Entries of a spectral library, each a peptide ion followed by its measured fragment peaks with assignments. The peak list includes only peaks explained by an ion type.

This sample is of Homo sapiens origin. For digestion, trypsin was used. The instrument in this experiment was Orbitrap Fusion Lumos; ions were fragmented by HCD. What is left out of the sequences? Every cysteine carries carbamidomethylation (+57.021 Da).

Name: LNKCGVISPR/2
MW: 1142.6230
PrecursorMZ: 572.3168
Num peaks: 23
175.12 20 y1
200.14 5 a2
201.12 4 internal IS
211.10 5 b2-NH3
228.13 12 b2
243.14 13 internal NK
272.17 7 y2
338.22 4 b3-H2O
339.20 8 b3-NH3
359.20 21 y3
450.24 5 y8-NH3++
458.75 60 y8++
472.29 18 y4
507.26 6 y9-NH3++
515.78 35 y9++
563.31 15 p-H2O++
563.81 43 p-NH3++
628.38 52 y6
655.32 4 b6-NH3
672.35 8 b6
785.43 7 b7
788.41 100 y7
916.50 29 y8
Confidence: 99%